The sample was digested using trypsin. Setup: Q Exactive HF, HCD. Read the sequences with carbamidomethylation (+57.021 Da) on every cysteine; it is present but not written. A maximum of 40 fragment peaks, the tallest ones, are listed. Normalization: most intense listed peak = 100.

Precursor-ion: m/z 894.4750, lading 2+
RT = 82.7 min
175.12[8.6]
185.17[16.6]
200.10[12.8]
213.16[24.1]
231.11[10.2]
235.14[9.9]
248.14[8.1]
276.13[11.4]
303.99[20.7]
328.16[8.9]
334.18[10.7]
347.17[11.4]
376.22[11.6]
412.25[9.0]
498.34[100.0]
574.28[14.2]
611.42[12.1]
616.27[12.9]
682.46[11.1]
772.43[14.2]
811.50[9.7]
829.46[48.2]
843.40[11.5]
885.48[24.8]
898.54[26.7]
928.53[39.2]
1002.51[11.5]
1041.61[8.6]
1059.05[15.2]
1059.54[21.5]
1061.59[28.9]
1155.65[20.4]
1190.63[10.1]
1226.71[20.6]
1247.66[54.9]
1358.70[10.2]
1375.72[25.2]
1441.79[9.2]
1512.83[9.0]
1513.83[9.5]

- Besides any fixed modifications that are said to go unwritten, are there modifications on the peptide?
  No, nothing to report.

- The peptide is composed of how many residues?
  16 residues in total.

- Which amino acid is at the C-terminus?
  Lysine, i.e. K.

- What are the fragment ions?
  376.22 = y3+ +QTK | 772.43 = y6+ +PWI | 829.46 = y7+ +G | 928.53 = y8+ +V | 1041.61 = y9+ +I | 1155.65 = y10+ +N | 1441.79 = y13+ +SQA | 1512.83 = y14+ +A | 276.13 = b2+ +QF | 347.17 = b3+ +A | 616.27 = b6-NH3+ | 843.40 = b8-NH3+ | 248.14 = a2+ | 885.48 = parent-H2O++ | 1513.83 = y14+ M+1

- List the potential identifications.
  QFASQANIVGPWIQTK
Posterior probability: 99%
Probably co-isolated: VLAQQGEYSEAIPILR, 2+, precursor 893.99. Ions: 175.12 = y1+ | 213.16 = b2+ | 412.25 = b4+ | 498.34 = y4+ | 611.42 = y5+ | 682.46 = y6+ | 811.50 = y7+ | 898.54 = y8+ | 1061.59 = y9+ | 1247.66 = y11+ | 1375.72 = y12+